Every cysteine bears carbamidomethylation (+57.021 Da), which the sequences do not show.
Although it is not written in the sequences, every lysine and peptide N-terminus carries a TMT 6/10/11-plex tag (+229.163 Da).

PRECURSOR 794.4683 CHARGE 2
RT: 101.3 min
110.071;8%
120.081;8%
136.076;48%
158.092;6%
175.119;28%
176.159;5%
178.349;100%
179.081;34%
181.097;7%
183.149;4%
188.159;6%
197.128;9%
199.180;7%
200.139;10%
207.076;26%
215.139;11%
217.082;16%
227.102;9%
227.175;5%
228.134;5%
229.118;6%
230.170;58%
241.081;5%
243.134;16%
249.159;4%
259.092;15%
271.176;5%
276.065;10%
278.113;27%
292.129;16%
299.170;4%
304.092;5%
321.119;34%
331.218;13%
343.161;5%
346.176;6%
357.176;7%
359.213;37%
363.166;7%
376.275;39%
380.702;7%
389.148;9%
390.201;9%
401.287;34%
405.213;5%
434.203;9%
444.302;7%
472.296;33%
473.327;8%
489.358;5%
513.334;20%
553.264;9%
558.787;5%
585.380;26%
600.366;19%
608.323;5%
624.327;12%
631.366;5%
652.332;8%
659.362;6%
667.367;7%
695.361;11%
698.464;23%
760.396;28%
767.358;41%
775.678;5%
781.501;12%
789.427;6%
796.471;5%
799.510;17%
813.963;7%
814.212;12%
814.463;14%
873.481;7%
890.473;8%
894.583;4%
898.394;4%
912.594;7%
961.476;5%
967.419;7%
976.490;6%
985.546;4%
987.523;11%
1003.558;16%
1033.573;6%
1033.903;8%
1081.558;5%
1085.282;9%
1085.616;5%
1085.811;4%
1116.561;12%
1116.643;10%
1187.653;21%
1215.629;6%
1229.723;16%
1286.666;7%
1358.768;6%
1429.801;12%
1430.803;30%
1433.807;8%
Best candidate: ELILTLCDLIR (prob. 0.99)
Calculated mass: 1586.9269 Da; Precursor mass error: -3.0 ppm; From protein: Enoyl-[acyl-carrier-protein] reductase, mitochondrial (MECR, Q9BV79); Position in protein: 326-336; Taxon: Homo sapiens; Order not fixed by the main ion series: C7-D8
Peak assignments: 158.092 [y(1)-NH3+], 175.119 [y(1)+], 230.170 [tag ion], 271.176 [y(2)-NH3+], 331.218 [a(1)+], 359.213 [b(1)+], 389.148 [int(LCD)], 401.287 [y(3)+], 444.302 [a(2)+], 472.296 [b(2)+], 585.380 [b(3)+], 698.464 [b(4)+], 781.501 [b(5)-H2O+], 789.427 [y(6)+], 799.510 [b(5)+], 890.473 [y(7)+], 894.583 [b(6)-H2O+], 912.594 [b(6)+], 985.546 [y(8)-H2O+], 1003.558 [y(8)+], 1116.643 [y(9)+], 1187.653 [b(8)+], 1229.723 [y(10)+]

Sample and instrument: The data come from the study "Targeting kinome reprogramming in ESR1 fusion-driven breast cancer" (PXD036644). The study's record names Homo sapiens and Mus musculus. Recorded for this sample: material: patient-derived xenograft tumor; clinical group: ER-positive breast cancer; fraction: 04. Enzyme used for proteolysis: trypsin. Tandem mass spectra were obtained on LTQ Orbitrap by means of HCD fragmentation.